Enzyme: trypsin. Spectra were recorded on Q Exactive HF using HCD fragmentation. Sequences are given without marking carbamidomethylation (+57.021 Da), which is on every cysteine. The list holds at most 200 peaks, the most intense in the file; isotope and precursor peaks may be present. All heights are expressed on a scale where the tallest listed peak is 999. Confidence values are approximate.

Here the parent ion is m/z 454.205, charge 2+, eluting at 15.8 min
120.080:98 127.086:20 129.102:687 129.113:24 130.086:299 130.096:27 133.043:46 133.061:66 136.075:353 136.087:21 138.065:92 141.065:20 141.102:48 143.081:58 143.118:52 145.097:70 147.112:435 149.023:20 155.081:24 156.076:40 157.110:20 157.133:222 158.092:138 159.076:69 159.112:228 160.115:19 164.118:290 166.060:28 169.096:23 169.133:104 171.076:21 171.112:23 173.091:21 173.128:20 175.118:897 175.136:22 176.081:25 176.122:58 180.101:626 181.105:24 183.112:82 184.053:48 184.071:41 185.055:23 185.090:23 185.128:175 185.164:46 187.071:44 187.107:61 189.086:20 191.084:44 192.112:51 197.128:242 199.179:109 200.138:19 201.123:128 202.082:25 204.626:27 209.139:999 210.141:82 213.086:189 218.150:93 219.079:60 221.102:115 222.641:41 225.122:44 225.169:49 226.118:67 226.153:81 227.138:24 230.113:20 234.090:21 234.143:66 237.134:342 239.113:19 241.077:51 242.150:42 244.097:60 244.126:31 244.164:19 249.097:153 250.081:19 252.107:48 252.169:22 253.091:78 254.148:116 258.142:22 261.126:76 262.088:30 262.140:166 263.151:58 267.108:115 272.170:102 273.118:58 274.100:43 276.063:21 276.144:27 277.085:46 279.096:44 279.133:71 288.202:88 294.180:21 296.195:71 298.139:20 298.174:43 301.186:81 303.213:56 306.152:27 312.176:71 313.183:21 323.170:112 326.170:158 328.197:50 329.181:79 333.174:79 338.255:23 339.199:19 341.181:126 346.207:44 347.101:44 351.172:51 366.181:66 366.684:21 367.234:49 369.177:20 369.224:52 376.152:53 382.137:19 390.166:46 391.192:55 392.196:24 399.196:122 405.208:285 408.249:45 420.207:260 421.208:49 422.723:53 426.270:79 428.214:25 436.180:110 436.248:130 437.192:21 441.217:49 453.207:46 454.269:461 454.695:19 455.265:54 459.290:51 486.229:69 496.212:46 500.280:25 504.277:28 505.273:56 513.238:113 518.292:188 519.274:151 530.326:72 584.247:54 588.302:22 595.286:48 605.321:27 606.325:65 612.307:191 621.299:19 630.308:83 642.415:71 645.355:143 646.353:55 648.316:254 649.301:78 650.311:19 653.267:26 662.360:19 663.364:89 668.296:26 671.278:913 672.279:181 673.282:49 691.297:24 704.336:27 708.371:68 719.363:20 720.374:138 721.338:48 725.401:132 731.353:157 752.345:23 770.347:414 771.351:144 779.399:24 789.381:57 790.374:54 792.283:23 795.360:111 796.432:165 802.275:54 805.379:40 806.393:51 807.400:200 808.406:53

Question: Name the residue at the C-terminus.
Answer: Arginine [R].

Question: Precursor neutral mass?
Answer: In daltons, 906.395, from (m/z − 1.00728) × 2.

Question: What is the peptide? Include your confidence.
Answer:
1. HVSMYDR - 0.90

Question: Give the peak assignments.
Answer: 129.113 imm. R, 136.075 imm. Y, 157.110 y1-H2O, 158.092 y1-NH3, 175.118 y1, 176.122 y1 13C, 209.139 a2, 210.141 a2 13C, 237.134 b2, 273.118 y2-NH3, 306.152 b3-H2O, 436.180 y3-NH3, 437.192 b4-H2O, 584.247 y4, 653.267 y5-H2O, 671.278 y5, 672.279 y5 13C, 673.282 y5 13C2, 770.347 y6, 771.351 y6 13C
Likely also present: VSNTLESR/2 at m/z 453.24, with 187.107 b2, 391.192 y3, 504.277 y4, 605.321 y5, 719.363 y6, 731.353 b7, 806.393 y7